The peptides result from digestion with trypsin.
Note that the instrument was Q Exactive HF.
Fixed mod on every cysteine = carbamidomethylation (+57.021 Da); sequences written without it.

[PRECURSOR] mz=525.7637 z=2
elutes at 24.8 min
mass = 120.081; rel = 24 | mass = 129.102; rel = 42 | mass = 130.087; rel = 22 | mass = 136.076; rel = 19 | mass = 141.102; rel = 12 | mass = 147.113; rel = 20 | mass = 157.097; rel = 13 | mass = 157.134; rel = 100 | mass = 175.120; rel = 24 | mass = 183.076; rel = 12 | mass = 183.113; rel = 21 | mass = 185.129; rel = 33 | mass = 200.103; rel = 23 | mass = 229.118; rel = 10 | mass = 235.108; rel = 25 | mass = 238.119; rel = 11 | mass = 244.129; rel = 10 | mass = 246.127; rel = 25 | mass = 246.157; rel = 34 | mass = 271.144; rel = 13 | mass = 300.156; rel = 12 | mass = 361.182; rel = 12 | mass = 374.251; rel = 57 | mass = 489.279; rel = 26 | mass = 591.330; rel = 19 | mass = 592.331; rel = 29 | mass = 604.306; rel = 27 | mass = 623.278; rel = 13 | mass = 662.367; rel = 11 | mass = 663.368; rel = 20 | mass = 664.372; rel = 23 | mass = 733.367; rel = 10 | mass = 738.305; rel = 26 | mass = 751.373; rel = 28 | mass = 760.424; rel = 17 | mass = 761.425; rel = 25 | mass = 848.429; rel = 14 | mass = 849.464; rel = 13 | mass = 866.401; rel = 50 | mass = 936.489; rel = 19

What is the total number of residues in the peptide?
The peptide has 9 residues.

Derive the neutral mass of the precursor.
1049.513 Da. Working: subtract the proton mass 1.00728 from the m/z, then multiply by 2.

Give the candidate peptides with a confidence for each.
ALDFDDARK (0.99)

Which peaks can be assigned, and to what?
120.081 immonium F
129.102 y1-18
130.087 y1-17
147.113 y1
157.134 a2
185.129 b2
229.118 internal LD
300.156 b3
374.251 y3
489.279 y4
604.306 y5
733.367 y6-18
751.373 y6
866.401 y7

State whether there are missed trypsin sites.
Cleavage did not occur after R8; the total is 1.

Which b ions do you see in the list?
b2 and b3.

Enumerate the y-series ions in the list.
y1, y3, y4, y5, y6 and y7.